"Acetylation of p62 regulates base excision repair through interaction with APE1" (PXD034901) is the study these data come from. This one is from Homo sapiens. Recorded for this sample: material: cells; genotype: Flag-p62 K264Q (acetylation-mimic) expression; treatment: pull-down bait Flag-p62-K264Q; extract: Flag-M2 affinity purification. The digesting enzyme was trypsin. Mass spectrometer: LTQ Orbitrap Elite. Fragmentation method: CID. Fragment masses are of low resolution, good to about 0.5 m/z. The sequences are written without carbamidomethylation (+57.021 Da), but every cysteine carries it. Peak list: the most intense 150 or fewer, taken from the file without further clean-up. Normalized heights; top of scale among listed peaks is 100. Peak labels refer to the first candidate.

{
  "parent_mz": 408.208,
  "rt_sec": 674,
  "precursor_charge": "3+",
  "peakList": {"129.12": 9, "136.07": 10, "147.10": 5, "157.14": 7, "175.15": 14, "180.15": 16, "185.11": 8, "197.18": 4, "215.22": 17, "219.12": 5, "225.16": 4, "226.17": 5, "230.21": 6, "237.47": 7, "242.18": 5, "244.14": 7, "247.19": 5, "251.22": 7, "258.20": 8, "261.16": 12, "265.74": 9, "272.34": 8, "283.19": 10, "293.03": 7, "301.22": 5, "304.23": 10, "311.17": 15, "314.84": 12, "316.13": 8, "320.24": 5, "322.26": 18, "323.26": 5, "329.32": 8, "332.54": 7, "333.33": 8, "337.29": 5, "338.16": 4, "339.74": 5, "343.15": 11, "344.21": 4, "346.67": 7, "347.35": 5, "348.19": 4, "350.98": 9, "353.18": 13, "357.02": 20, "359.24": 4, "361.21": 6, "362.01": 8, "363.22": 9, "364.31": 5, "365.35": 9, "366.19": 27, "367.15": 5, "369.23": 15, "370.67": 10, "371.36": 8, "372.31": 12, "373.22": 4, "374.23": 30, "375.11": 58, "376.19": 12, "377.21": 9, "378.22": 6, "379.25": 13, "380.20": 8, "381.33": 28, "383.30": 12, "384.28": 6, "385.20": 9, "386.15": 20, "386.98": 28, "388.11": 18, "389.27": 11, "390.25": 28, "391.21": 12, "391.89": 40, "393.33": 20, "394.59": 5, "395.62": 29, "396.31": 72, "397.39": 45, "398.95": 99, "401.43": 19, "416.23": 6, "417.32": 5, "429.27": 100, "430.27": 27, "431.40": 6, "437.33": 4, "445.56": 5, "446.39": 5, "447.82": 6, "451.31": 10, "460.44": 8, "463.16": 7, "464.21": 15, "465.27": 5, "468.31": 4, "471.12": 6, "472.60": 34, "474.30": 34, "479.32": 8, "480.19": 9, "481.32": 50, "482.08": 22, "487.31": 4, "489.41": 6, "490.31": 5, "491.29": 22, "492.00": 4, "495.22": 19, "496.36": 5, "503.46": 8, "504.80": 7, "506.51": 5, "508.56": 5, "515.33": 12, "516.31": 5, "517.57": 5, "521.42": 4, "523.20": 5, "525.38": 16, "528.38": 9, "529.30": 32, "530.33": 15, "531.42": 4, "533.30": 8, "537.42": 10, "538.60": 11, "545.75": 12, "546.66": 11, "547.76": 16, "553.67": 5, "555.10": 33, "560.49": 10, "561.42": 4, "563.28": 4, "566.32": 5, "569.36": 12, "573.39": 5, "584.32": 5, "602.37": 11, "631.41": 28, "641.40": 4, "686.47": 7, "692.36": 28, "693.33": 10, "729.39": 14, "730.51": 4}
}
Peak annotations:
147.10 → y1
261.16 → y2
374.23 → y3
487.31 → y4
602.37 → y5
375.11 → y6²⁺
258.20 → b2
474.30 → b4
311.17 → b5²⁺
129.12 → a1 or y1-H2O
Best hit: RTSEM[Oxidation]DLINK
P(correct): 80%
Other candidates: -